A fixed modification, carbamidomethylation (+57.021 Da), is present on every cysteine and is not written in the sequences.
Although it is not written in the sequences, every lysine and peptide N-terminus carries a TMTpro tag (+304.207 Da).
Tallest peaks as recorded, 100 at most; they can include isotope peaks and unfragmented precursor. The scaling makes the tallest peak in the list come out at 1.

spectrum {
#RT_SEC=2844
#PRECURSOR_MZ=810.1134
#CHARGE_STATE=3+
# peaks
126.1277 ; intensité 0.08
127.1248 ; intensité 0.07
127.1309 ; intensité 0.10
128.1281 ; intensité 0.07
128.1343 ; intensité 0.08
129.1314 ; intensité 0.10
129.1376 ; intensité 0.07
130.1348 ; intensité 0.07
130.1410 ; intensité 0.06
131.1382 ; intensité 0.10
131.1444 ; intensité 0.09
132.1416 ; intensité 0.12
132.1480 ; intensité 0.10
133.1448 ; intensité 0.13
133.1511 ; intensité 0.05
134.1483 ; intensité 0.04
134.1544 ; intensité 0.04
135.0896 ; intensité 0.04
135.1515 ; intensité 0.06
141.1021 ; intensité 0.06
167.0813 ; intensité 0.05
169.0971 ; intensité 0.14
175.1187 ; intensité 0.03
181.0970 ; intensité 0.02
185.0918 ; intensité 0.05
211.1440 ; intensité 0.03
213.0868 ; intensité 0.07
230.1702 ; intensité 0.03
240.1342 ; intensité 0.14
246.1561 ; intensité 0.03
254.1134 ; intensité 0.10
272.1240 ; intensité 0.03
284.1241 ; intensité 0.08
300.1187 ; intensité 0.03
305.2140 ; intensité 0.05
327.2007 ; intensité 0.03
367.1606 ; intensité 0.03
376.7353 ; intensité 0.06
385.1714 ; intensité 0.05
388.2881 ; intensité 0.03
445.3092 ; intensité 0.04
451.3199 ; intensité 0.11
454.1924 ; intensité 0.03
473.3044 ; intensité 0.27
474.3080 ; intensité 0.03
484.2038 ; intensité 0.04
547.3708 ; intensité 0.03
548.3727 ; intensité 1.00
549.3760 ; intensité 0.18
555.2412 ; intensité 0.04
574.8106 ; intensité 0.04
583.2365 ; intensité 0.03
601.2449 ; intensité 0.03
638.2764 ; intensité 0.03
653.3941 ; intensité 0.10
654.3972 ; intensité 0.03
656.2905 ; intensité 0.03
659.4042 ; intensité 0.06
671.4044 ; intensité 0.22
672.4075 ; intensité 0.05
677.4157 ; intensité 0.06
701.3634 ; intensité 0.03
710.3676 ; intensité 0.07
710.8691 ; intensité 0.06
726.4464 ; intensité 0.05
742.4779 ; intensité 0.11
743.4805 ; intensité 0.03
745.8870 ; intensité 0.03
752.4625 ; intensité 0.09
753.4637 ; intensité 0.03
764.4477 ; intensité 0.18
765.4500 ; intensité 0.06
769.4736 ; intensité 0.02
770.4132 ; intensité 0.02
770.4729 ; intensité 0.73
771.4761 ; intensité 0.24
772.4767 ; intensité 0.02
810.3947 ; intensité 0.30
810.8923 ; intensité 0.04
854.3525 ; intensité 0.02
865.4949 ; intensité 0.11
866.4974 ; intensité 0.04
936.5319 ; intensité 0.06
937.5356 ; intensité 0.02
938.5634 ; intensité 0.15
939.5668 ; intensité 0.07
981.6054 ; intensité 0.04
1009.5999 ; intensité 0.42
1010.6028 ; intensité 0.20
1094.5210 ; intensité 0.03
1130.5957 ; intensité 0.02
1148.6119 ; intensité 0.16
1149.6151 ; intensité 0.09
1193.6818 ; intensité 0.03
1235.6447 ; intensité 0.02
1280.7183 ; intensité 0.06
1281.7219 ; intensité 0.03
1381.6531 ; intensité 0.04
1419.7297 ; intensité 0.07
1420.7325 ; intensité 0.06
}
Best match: PAPTVPAAPSSPDATSEPK
Confidence in the match: confident
Formula: C95[13C]14H176N22[15N]4O35; Theoretical neutral mass: 2427.3143 Da; Mass error: +1.7 ppm; Bond coverage: 13 of 18; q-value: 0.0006; Protein match: Cell cycle exit and neuronal differentiation protein 1 (Cend1, Q9JKC6); Position in protein: 80-98; Taxon: Mus musculus; Precursor neutral mass: 2427.318 Da
Fragment annotation: 451.3199 = y1; 548.3727 = y2; 677.4157 = y3; 764.4477 = y4; 865.4949 = y5; 936.5319 = y6; 1148.6119 = y8; 574.8106 = y8^2; 1235.6447 = y9; 1419.7297 = y11; 710.3676 = y11^2; 745.8870 = y12^2; 473.3044 = b2; 671.4044 = b4; 770.4729 = b5; 938.5634 = b7; 1009.5999 = b8; 1193.6818 = b10; 1280.7183 = b11; 659.4042 = y3-18; 1130.5957 = y8-18; 701.3634 = y11-18^2; 653.3941 = b4-18; 752.4625 = b5-18; 445.3092 = a2; 742.4779 = a5; 981.6054 = a8; 141.1021 = int(AP-28); 167.0813 = int(PS-18); 169.0971 = int(AP); 185.0918 = int(PS); 213.0868 = int(PD); 240.1342 = int(PAA); 254.1134 = int(PSS-18); 272.1240 = int(PSS); 284.1241 = int(PDA); 300.1187 = int(SPD); 385.1714 = int(PDAT); 484.2038 = int(PSSPD); 555.2412 = int(PSSPDA); 601.2449 = int(PDATSE); 305.2140 = tag ion; 126.1277 = reporter ion; 127.1248 = reporter ion; 127.1309 = reporter ion; 128.1281 = reporter ion; 128.1343 = reporter ion; 129.1314 = reporter ion; 129.1376 = reporter ion; 130.1348 = reporter ion; 130.1410 = reporter ion; 131.1382 = reporter ion; 131.1444 = reporter ion; 132.1416 = reporter ion; 132.1480 = reporter ion; 133.1448 = reporter ion; 133.1511 = reporter ion; 134.1483 = reporter ion; 134.1544 = reporter ion; 135.1515 = reporter ion; 474.3080 = b2 iso1; 549.3760 = y2 iso1; 654.3972 = b4-18 iso1; 672.4075 = b4 iso1; 710.8691 = y11^2 iso1; 743.4805 = a5 iso1; 753.4637 = b5-18 iso1; 765.4500 = y4 iso1; 771.4761 = b5 iso1; 772.4767 = b5 iso2; 866.4974 = y5 iso1; 937.5356 = y6 iso1; 939.5668 = b7 iso1; 1010.6028 = b8 iso1; 1149.6151 = y8 iso1; 1281.7219 = b11 iso1; 1420.7325 = y11 iso1

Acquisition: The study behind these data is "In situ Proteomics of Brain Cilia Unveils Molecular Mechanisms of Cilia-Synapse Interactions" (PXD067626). Species: Mus musculus. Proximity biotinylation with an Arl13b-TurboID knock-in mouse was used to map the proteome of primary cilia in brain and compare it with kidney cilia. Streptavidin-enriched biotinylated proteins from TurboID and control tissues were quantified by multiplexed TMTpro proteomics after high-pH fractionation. Sample details: extract: streptavidin-enriched biotinylated proteins; fraction: fraction 4. Proteins were digested with trypsin. The spectra were recorded with HCD fragmentation.